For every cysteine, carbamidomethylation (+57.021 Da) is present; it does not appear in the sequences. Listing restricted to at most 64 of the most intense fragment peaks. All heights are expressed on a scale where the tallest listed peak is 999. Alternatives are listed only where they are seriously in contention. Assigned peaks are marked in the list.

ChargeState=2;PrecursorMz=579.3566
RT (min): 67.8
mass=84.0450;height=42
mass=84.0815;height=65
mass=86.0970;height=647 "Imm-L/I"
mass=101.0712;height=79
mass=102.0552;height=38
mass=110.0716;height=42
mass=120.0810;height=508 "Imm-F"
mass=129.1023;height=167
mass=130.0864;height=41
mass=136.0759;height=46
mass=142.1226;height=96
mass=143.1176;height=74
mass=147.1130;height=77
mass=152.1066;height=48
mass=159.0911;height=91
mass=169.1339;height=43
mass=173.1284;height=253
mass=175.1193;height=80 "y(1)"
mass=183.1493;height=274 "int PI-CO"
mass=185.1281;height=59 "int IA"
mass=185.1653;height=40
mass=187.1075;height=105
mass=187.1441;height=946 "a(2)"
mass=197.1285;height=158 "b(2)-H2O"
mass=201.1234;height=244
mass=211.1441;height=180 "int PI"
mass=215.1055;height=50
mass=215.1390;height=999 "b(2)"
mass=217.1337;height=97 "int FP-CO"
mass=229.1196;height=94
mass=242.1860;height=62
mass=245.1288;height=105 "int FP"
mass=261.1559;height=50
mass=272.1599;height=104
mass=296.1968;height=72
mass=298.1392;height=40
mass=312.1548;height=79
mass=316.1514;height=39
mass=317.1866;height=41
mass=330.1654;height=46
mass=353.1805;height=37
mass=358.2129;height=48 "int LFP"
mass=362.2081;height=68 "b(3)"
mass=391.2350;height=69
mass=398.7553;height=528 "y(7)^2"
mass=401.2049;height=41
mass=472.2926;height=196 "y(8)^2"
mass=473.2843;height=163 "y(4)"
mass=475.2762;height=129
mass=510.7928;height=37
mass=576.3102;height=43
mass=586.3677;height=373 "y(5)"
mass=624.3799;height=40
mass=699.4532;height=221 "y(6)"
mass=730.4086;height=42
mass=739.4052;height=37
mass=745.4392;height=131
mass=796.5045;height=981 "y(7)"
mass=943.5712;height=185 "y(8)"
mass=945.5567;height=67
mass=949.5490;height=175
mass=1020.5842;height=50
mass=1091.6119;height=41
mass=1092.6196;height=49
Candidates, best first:
1. TLFPIIANLR (confidence 99%)
Elemental formula: C55H92N14O13
Calculated mass: 1156.6968 Da
Precursor mass error: +1.6 ppm
Intensity explained: 68%
Bonds covered: 6 of 9
Taxon: Psylliodes chrysocephalus
Precursor neutral mass: 1156.699 Da

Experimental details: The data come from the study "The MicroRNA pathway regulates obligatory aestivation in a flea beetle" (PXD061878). Sample origin: Psylliodes chrysocephalus. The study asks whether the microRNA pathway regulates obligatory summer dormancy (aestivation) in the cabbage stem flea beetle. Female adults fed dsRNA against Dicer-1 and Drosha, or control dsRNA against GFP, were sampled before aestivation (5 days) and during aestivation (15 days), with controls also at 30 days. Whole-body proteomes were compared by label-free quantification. Proteins were digested with trypsin. These are HCD spectra acquired on Q Exactive.